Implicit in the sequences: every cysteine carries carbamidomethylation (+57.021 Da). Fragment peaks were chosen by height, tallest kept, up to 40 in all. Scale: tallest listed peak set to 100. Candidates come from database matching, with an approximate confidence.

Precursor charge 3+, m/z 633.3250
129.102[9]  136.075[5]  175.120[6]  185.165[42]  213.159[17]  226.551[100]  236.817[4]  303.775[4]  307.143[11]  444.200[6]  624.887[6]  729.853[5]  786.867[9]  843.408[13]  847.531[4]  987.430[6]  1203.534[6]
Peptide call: LVLNGQASKDIEWHCK - 0.90
Formula: C83H132N24O25S; Calculated mass: 1896.9516 Da; Matched intensity: 46%; Cleavages seen: 6 of 15; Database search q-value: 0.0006
Peak annotations:
ion	m/z
y1-H2O+	129.102
a2+	185.165
b2+	213.159
y2+	307.143
y3+	444.200
y12++	729.853
y13++	786.867
y14++	843.408
y7+	987.430

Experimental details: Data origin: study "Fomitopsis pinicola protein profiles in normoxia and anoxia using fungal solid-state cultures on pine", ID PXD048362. The sample originates from Fomitopsis pinicola. The proteins underwent trypsin digestion. MS/MS acquired on Orbitrap Exploris 480.